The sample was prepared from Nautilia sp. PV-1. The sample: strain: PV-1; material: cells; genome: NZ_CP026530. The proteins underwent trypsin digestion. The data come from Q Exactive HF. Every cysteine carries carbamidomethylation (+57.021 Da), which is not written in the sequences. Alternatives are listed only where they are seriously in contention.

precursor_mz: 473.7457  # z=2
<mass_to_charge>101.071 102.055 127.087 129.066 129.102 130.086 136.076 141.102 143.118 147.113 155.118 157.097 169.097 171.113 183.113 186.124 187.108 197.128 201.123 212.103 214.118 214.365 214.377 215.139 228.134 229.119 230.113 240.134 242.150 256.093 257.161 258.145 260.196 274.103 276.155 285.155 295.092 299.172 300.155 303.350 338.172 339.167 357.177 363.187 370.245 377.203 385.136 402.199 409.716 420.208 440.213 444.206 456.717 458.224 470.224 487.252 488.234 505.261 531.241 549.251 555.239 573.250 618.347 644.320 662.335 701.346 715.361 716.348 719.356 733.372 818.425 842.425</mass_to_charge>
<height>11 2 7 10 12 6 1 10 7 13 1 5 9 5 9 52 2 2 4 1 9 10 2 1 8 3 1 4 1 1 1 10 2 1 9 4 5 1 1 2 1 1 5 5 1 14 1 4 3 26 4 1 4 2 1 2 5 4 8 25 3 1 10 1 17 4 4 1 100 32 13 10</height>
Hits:
1. GAVGLEGSEK	99%
Calculated mass: 945.4767 Da
Intensity explained: 57%
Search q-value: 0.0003
From protein: Transketolase (tkt, B9L6S7)
What each peak is: 101.071: a2, 102.055: immonium E, 129.066: b2, 129.102: y1-H2O, 130.086: y1-NH3, 143.118: internal AV-CO, 147.113: y1, 157.097: internal VG, 171.113: internal AV, 228.134: b3, 256.093: internal EGS-H2O, 257.161: a4, 258.145: y2-H2O, 274.103: internal EGS, 276.155: y2, 285.155: b4, 300.155: internal GLE, 357.177: internal GLEG, 363.187: y3, 402.199: y4-H2O, 409.716: y8++, 420.208: y4, 531.241: y5-H2O, 549.251: y5, 644.320: y6-H2O, 662.335: y6, 701.346: y7-H2O, 719.356: y7, 818.425: y8